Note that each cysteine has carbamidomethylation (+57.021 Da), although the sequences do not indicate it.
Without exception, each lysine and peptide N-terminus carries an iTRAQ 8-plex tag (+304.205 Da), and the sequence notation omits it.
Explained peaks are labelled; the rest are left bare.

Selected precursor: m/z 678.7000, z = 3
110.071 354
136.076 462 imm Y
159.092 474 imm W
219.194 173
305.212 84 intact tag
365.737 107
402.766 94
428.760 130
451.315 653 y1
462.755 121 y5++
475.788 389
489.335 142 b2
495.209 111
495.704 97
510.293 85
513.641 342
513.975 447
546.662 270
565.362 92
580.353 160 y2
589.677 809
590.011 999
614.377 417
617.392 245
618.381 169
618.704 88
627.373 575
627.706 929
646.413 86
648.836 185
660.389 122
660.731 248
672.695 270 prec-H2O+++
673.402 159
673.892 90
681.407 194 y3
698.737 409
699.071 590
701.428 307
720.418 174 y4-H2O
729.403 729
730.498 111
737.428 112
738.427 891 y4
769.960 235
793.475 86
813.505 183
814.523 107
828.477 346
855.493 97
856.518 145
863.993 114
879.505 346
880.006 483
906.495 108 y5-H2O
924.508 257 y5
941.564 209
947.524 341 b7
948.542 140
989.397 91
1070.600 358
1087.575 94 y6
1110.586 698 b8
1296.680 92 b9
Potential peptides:
* LALGAGCYWGTEK	confident, 99%
Formula: C78[13C]14H144N22[15N]2O25S
Monoisotopic mass: 2033.0866 Da
Precursor error: -4.1 ppm
Explained intensity: 29%
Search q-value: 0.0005
Species: Phaeodactylum tricornutum

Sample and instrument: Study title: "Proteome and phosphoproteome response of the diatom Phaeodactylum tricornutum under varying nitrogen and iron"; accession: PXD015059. The sample was taken from Phaeodactylum tricornutum. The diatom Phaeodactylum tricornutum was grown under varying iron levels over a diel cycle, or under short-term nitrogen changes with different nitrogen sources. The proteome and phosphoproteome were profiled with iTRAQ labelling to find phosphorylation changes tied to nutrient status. Conditions of this sample: material: cells. The peptides come from proteins digested with trypsin. The instrument used was LTQ Orbitrap Velos.